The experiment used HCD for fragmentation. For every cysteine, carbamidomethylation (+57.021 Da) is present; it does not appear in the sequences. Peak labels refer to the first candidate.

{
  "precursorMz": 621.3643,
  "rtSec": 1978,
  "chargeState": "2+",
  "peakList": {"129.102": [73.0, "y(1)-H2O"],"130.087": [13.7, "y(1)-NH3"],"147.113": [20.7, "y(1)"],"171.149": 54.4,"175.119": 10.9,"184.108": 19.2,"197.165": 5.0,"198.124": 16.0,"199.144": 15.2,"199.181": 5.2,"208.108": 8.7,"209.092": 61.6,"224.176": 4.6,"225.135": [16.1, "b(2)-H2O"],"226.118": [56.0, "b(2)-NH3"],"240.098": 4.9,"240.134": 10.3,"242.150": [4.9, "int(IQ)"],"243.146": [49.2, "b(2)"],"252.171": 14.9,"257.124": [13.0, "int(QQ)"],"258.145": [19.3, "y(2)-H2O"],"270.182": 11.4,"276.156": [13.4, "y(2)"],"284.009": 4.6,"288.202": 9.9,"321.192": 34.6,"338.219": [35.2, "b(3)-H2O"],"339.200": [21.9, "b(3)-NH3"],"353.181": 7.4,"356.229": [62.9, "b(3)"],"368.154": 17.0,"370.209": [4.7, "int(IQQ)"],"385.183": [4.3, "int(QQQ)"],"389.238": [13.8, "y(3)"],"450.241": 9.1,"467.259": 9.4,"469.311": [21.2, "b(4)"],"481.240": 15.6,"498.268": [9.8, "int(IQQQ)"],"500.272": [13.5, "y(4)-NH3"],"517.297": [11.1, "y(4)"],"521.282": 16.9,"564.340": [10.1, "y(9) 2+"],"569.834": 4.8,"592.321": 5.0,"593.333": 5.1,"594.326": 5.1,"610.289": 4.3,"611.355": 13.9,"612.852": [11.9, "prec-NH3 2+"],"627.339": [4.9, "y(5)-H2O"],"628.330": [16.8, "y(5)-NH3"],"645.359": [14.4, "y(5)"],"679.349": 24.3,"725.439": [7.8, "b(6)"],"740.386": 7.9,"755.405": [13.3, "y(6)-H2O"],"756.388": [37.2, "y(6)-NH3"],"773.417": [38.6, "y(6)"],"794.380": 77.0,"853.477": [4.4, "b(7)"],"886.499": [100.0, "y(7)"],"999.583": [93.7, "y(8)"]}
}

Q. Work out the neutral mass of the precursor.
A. Subtract 1.00728 from the m/z and multiply the result by 2: 1240.714 Da.

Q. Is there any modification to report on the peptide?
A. Yes. Present: carbamylation on the N-terminus.

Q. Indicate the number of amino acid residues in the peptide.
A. Peptide length = 10 residues.

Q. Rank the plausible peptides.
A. [Carbamyl]-AKLIQQQLEK
Confidence: high, 99%

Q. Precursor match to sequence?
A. The m/z calculates to 621.3642, so the error is +0.1 ppm.

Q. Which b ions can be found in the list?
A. b2, b3, b4, b6 and b7.

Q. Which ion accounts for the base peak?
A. m/z 886.499 is y(7): the last 7 residues (IQQQLEK), charge 1+.

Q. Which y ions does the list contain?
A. y1, y2, y3, y4, y5, y6, y7, y8 and y9.